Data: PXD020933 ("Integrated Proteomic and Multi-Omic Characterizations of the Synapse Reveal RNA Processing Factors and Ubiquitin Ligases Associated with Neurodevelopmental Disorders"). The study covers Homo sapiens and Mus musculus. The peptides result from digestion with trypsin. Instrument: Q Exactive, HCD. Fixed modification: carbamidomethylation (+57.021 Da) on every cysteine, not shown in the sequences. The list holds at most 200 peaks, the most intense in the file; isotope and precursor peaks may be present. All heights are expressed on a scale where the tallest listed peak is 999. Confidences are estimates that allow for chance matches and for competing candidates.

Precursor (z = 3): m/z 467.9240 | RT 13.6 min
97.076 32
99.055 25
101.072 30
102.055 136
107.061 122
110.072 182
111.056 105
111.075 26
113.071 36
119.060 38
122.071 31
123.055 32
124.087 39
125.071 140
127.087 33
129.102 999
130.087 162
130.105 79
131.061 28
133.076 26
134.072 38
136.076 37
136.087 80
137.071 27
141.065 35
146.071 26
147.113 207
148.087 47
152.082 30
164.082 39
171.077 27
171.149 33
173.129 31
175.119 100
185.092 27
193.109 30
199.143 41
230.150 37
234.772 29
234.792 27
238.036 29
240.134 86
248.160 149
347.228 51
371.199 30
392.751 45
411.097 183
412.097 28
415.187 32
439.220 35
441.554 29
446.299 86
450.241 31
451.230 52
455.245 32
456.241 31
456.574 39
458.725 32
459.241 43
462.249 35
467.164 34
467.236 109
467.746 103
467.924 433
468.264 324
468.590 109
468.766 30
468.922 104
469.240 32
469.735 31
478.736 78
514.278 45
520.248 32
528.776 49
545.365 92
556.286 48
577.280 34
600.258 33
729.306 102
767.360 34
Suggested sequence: (+26)-GGDKSEEKVVVTK
Assignment confidence: 85%
Not ruled out: another sequence or form, probability 15%
Mods: an acetaldehyde adduct on the N-terminus
Error: -0.7 ppm
Bond coverage: 8 of 12
Protein: Neurofilament medium polypeptide (NEFM, P07197)
Protein positions: 844-856
Measured neutral mass: 1400.750 Da
Interpreted peaks: immonium E at 102.055, a2 at 113.071, b2-H2O at 123.055, y1-H2O at 129.102, y1-NH3 at 130.087, y1-H2O M+1 at 130.105, b2 at 141.065, y1 at 147.113, y2-H2O at 230.150, y2 at 248.160, y3 at 347.228, y7-H2O++ at 392.751, y4 at 446.299, precursor-NH3+++ at 462.249, precursor+++ at 467.924, b9-H2O++ at 469.735, b9++ at 478.736, y5 at 545.365, b6 at 600.258, b7 at 729.306